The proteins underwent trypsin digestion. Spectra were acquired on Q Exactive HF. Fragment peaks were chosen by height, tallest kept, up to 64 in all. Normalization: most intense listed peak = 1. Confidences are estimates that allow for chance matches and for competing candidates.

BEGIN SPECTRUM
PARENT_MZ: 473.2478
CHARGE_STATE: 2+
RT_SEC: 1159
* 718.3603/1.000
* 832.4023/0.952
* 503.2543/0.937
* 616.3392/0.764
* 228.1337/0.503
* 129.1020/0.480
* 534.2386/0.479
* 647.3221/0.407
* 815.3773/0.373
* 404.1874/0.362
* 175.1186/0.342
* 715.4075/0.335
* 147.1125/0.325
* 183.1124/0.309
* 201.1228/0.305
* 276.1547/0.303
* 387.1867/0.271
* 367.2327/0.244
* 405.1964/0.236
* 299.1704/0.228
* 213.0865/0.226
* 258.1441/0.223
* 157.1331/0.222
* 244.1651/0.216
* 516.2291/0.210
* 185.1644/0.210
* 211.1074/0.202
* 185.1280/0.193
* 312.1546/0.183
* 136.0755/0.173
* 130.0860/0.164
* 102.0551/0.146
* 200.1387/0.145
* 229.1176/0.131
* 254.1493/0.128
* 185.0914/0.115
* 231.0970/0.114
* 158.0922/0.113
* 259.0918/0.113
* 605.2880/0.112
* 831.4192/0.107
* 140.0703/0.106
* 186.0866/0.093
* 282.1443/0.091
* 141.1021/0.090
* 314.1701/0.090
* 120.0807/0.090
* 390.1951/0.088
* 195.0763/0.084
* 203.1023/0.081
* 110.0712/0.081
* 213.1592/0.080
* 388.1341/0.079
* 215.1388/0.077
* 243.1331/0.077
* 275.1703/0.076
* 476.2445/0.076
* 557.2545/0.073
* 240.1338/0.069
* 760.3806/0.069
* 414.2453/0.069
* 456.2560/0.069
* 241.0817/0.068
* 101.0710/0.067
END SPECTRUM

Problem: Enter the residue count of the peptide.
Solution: 8 amino acid residues.

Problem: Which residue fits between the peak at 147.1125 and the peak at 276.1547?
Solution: Peak-to-peak difference 129.0422; matches glutamate (E), residue mass 129.0426.

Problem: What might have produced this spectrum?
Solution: INALEEEK
Confidence: 99%

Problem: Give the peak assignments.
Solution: [(718.36, "y6"), (832.40, "y7"), (228.13, "b2"), (129.10, "y1-H2O"), (534.24, "y4"), (647.32, "y5"), (815.38, "y7-NH3"), (147.11, "y1"), (276.15, "y2"), (387.19, "y3-H2O"), (405.20, "y3"), (299.17, "b3"), (258.14, "y2-H2O"), (157.13, "internal AL-CO"), (516.23, "y4-H2O"), (211.11, "b2-NH3"), (185.13, "internal AL"), (130.09, "y1-NH3"), (102.06, "Imm-E"), (200.14, "a2"), (231.10, "internal EE-CO"), (158.09, "internal NA-CO"), (259.09, "internal EE"), (186.09, "internal NA"), (282.14, "b3-NH3"), (314.17, "internal ALE"), (388.13, "internal EEE"), (215.14, "internal LE-CO"), (243.13, "internal LE"), (241.08, "internal EE-H2O")]

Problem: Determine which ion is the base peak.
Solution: Peak m/z 718.3603 -> y6: the last 6 residues (ALEEEK), charge 1+.